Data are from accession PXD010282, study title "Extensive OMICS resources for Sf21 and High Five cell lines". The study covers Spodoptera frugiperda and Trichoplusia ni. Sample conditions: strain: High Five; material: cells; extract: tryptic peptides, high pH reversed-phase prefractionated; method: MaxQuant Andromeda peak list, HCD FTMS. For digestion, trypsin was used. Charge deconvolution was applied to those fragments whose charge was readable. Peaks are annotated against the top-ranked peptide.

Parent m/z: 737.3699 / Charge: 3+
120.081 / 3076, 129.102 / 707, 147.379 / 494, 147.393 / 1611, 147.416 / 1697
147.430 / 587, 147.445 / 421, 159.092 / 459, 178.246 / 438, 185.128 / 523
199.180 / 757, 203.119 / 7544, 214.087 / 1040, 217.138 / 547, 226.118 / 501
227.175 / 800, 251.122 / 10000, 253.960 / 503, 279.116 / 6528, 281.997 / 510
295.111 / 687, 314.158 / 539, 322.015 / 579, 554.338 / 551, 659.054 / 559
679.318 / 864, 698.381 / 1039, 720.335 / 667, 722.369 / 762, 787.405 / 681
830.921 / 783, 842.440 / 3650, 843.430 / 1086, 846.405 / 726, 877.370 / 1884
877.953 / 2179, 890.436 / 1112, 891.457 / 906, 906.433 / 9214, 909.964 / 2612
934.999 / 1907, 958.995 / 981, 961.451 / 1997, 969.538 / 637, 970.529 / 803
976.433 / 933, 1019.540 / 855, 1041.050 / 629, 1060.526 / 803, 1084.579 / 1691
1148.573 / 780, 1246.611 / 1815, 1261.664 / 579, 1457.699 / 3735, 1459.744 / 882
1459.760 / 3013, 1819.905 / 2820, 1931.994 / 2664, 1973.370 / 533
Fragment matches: 906.433 y10 | 1148.573 y12 | 1261.664 y13 | 1459.760 y15 | 830.921 y17++ | 909.964 y19++ | 1931.994 y20 | 279.116 b2 | 787.405 b15++ | 958.995 b20++ | 129.102 y1-H2O | 720.335 y8-H2O | 842.440 y10-CH4SO | 970.529 y11-CH4SO | 1084.579 y12-CH4SO | 877.953 b18-H2O++ | 251.122 a2 | 120.081 imm. F
Peptide call: FMISASNPTLNKPATAAGGSM(+15.99)K
Estimated confidence: 90%
Other candidates: none
PTMs: oxidation on M21
Chemical formula: C94H156N26O31S2
Error: +0.3 ppm
Matched intensity: 52%
Bond coverage: 9 of 21
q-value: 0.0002
Source protein: Bestrophin homolog (LOC113508386, A0A7E5X1W5)
Precursor neutral mass: 2209.088 Da